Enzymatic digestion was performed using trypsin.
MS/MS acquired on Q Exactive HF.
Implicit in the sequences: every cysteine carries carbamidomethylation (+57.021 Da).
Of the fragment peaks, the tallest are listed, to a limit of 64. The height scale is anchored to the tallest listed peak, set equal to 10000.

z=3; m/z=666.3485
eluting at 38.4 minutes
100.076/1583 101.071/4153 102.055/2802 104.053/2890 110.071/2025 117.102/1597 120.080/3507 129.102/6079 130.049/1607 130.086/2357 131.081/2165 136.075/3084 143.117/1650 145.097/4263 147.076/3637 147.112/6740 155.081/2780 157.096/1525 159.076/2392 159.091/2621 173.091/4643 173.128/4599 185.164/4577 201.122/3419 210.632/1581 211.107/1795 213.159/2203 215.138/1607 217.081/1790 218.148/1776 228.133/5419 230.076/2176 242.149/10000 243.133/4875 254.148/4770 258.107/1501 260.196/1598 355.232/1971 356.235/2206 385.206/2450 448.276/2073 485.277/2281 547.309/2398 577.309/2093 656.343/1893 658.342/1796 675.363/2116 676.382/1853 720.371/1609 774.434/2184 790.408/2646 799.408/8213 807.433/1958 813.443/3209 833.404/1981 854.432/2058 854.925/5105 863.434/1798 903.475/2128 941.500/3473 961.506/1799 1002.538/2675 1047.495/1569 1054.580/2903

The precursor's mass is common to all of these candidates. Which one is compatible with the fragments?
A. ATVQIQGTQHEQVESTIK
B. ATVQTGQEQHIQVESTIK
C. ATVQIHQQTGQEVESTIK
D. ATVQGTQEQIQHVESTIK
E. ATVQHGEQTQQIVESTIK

D, peptide ATVQGTQEQIQHVESTIK. Match counts for b and y ions: 8 for A, 11 for B, 8 for C, 13 for D and 8 for E.

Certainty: 99%
Explained peaks:
101.071: Imm-Q
102.055: Imm-E
110.071: Imm-H
129.102: y1-H2O
130.086: y1-NH3
145.097: a2
147.112: y1
155.081: b2-H2O
173.091: b2
254.148: b3-H2O
260.196: y2
448.276: y4
577.309: y5
656.343: y11++
676.382: y6
720.371: y12++
790.408: y14-H2O++
799.408: y14++
813.443: y7
854.432: y15-H2O++
854.925: y15-NH3++
863.434: y15++
941.500: y8
1054.580: y9